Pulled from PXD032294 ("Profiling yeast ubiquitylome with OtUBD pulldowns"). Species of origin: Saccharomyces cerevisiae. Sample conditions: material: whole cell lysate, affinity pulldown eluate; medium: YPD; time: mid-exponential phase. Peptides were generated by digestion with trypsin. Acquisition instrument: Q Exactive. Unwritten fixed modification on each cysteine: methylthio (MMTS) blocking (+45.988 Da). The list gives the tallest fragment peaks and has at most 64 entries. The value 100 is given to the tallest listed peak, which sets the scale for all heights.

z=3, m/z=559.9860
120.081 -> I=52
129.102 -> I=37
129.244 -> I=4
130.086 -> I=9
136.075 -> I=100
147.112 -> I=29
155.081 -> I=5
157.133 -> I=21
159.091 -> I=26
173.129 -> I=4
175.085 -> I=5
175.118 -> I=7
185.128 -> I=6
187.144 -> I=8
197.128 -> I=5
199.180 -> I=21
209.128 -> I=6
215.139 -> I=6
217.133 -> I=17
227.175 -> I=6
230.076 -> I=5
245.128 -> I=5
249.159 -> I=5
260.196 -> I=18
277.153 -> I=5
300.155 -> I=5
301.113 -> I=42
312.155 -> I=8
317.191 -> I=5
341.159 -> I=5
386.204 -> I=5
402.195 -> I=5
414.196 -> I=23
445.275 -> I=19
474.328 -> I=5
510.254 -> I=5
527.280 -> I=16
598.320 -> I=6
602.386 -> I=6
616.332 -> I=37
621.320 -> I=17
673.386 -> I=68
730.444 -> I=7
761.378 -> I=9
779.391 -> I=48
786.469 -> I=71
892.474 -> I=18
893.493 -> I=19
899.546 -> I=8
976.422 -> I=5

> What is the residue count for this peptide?
A total of 15 residues.

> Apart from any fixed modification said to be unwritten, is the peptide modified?
Negative.

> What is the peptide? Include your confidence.
  SAKDTLYILLDNALK: firm, 99%

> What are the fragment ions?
[(147.112, "y1"), (260.196, "y2"), (445.275, "y4"), (673.386, "y6"), (786.469, "y7"), (899.546, "y8"), (402.195, "b4"), (616.332, "b6"), (779.391, "b7"), (892.474, "b8"), (129.102, "y1-H2O"), (130.086, "y1-NH3"), (598.320, "b6-H2O"), (300.155, "b6-NH3++"), (761.378, "b7-H2O"), (157.133, "internal-AL-CO"), (185.128, "internal-AL"), (187.144, "internal-TL-CO"), (197.128, "internal-TL-H2O"), (199.180, "internal-IL-CO"), (215.139, "internal-TL"), (227.175, "internal-IL"), (230.076, "internal-DN"), (249.159, "internal-LY-CO"), (277.153, "internal-LY"), (301.113, "internal-DNA"), (414.196, "internal-LDNA"), (136.075, "Y immonium")]